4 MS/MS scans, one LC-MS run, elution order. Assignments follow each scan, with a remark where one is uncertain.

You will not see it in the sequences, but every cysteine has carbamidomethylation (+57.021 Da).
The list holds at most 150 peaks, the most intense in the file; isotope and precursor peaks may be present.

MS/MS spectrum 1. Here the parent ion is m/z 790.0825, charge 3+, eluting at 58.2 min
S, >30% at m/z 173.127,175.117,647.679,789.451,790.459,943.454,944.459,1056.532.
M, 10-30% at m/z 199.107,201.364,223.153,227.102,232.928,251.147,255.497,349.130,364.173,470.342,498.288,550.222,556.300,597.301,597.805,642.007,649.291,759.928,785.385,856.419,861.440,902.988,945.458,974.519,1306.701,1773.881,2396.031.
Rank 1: SLPEHADVLVLHISAAHVSSER picked at isotope +1
Confidence: very likely
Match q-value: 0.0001 | Protein: Histidine kinase (NITMOv2_2557, A0A0K2GDE2) | Location: 73-94 | Observed mass: 2367.226 Da (M+1 peak)
Peak annotations: a(2) 173.127 | y(1) 175.117 | int PE-CO 199.107 | int LH-CO 223.153 | int PE 227.102 | int LH 251.147 | int PEHAD 550.222 | y(11)^2+ 597.301 | y(11)^2+ M+1 597.805 | int PEHADV 649.291 | y(14)^2+ 759.928 | y(7) 785.385 | y(8) 856.419 | y(9) 943.454 | y(9) M+1 944.459 | y(9) M+2 945.458 | y(10) 1056.532

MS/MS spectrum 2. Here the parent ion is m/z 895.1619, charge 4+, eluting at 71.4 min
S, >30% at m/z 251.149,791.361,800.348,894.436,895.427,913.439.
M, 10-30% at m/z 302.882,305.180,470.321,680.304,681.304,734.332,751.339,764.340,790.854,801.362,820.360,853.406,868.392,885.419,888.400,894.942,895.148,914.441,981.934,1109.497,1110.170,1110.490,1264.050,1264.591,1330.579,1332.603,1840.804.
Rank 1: HLGETFDIHGGGMDLIFPHHENEIAQSCGATGK picked at isotope +2
Confidence: very likely
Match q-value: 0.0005 | Protein: Cysteine--tRNA ligase (cysS, A0A0K2GIP6) | Location: 215-247 | Observed mass: 3576.618 Da (M+2 peak)
Peak annotations: b(2) 251.149 | y(3) 305.180 | y(7) 680.304 | y(7) M+1 681.304 | b(14)^2+ 734.332 | y(14)^2+ 751.339 | b(15)^2+ 790.854 | b(15)^2+ M+1 791.361 | b(7) 800.348 | y(16)^2+ 868.392 | y(25)^3+ 888.400 | b(8) 913.439 | b(8) M+1 914.441

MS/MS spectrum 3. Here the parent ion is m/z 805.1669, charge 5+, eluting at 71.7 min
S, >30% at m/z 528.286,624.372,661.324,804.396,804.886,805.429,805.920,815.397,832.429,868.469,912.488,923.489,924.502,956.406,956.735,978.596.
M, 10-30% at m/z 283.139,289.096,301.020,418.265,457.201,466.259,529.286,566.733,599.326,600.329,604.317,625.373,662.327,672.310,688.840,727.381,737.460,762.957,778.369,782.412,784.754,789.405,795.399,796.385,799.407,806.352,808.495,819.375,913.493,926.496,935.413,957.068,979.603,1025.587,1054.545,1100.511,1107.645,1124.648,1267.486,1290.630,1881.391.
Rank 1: DRPMTAFM(+15.99)ADDHMTVTHDDSARPDHVWSYSLGLTK picked at isotope +2
Confidence: toss-up
Close rivals: DRPMTAFMADDHM(+15.99)TVTHDDSARPDHVWSYSLGLTK picked at isotope +2, long shot
Observed mass: 4020.798 Da (M+2 peak)
Peak annotations, assuming the first: y(4) 418.265 | b(6) 672.310 | y(21)^3+ 795.399 | b(7) 819.375 | y(8) 868.469 | b(25)^3+ 956.406 | b(25)^3+ M+1 956.735 | b(25)^3+ M+2 957.068 | y(9) 1054.545 | b(11) 1267.486

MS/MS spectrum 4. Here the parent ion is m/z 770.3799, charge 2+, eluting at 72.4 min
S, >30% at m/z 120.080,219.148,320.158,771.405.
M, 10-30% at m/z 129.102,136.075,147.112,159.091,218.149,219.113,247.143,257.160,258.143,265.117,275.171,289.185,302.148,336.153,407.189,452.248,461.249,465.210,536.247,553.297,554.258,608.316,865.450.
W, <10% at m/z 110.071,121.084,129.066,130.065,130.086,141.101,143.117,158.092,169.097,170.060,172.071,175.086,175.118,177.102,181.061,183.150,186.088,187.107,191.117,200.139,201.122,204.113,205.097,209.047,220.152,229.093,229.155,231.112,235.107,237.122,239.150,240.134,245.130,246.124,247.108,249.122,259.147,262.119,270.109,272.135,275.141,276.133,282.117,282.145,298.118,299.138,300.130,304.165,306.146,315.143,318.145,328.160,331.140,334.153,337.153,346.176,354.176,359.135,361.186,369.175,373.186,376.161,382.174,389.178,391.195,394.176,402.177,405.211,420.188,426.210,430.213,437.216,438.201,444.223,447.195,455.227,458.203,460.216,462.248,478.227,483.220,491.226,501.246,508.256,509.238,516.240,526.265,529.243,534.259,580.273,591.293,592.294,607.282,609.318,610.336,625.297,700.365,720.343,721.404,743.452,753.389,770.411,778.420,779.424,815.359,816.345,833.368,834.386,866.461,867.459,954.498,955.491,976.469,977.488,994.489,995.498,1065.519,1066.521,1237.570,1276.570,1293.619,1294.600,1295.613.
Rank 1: VFGGNAESGLFWQK
Confidence: near certain
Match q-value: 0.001 | Protein: Uncharacterized protein (NITMOv2_4475, A0A0K2GIZ3) | Location: 65-78 | Observed mass: 1538.745 Da
Peak annotations: Imm-F 120.080 | Imm-F M+1 121.084 | y(1)-H2O 129.102 | y(1)-NH3 130.086 | y(1) 147.112 | Imm-W 159.091 | a(2) 219.148 | a(2) M+1 220.152 | int GGN 229.093 | b(2) 247.143 | y(2)-H2O 257.160 | y(2)-NH3 258.143 | y(2)-NH3 M+1 259.147 | int FGG 262.119 | y(2) 275.171 | int GGNA 300.130 | b(3) 304.165 | b(4) 361.186 | int FGGN 376.161 | int SGLF 405.211 | y(3)-NH3 444.223 | b(5)-NH3 458.203 | y(3) 461.249 | y(3) M+1 462.248 | b(6)-NH3 529.243 | y(4)-NH3 591.293 | y(4)-NH3 M+1 592.294 | y(4) 608.316 | y(4) M+1 609.318 | y(5) 721.404 | y(6) 778.420 | y(6) M+1 779.424 | y(7) 865.450 | y(7) M+1 866.461 | y(7) M+2 867.459 | y(8) 994.489 | y(8) M+1 995.498 | y(9) 1065.519 | y(9) M+1 1066.521 | y(12) 1293.619

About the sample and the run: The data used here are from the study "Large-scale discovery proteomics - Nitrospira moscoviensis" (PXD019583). The biological source of the sample is Nitrospira moscoviensis. Sample conditions: run type: fraction series; strain: M-1; genome: NZ_CP011801.1; material: cells; medium: NOB mineral salts medium with nitrite; setting: membrane bioreactor, steady state; extract: soluble protein fraction, high pH reversed-phase fractionated; fraction: high pH fraction 6. Proteins were proteolysed with trypsin. Instrument = Q Exactive.